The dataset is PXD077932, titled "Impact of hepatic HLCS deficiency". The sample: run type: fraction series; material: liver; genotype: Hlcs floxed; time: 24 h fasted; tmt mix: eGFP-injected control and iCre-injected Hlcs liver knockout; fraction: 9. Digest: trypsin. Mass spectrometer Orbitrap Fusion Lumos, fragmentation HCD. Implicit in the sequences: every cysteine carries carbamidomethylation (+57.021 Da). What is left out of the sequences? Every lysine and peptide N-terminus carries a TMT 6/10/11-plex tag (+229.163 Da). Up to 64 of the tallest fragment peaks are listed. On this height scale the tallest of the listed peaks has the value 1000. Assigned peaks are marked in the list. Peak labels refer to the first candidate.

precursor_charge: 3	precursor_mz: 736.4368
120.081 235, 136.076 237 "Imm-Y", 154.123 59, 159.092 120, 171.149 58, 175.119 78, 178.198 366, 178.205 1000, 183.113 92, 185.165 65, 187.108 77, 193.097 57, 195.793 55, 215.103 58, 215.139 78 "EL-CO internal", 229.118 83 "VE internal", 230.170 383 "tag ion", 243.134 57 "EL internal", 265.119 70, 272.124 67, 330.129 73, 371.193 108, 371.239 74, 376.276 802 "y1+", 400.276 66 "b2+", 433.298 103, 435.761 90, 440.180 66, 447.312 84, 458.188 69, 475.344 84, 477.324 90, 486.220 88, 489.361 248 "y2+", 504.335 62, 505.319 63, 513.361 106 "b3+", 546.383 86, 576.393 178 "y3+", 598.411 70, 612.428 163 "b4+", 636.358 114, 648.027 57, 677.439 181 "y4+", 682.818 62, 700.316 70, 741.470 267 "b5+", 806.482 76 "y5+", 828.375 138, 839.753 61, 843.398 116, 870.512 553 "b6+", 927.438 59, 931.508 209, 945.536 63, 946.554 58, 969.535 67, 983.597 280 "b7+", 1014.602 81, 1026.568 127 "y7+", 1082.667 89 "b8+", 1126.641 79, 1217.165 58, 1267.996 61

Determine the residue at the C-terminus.
Lysine (K)

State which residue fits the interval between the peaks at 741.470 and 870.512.
Observed difference: 129.042. Matching residue: glutamate (E). Residue mass: 129.043.

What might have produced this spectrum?
VAIVEELVVGYETSLK (0.99)